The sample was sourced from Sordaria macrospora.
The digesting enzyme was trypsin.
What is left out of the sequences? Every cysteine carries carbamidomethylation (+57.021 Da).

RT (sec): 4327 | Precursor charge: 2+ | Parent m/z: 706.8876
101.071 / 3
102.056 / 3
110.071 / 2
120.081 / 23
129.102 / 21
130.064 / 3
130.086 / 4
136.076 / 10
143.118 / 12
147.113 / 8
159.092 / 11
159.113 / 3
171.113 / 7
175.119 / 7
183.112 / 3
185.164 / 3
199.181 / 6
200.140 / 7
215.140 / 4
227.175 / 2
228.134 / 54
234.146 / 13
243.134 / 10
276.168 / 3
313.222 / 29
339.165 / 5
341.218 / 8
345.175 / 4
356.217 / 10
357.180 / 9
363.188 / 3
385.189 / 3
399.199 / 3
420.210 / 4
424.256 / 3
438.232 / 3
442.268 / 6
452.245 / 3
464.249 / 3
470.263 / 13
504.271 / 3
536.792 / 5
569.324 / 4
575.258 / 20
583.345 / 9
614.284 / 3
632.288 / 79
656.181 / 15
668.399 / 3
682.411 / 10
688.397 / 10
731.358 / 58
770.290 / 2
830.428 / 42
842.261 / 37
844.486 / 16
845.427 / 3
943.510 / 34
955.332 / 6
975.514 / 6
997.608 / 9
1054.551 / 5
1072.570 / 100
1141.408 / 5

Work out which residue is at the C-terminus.
Lysine (K)

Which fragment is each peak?
y1+ +K = 147.113; y2+ +S = 234.146; y3+ +E = 363.188; y6+ +GPD = 632.288; y7+ +V = 731.358; y8+ +V = 830.428; y9+ +L = 943.510; b3+ +GGL = 228.134; b4+ +L = 341.218; b5+ +E = 470.263; b6+ +L = 583.345; b7+ +V = 682.411; y1-H2O+ = 129.102; y1-NH3+ = 130.086; y3-H2O+ = 345.175; y6-H2O+ = 614.284; y7-H2O++ = 357.180; y10-H2O+ = 1054.551; a3+ = 200.140; a4+ = 313.222; a5+ = 442.268; internal GL-CO = 143.118; internal GL = 171.113; internal LL-CO = 199.181; internal LE-CO = 215.140; internal LL = 227.175; internal LE = 243.134; internal LLE = 356.217; imm E = 102.056

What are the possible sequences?
GGLLELVVGPDESK [confident]

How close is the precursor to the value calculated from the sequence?
From the calculated m/z, 706.8852, an error of +3.4 ppm follows.

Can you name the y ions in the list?
y1, y2, y3, y6, y7, y8 and y9.

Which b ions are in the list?
b3, b4, b5, b6 and b7.

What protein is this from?
Glycoside hydrolase family 92 protein (SMACR_03435, A0A8S8ZQ37), residues 893 to 906.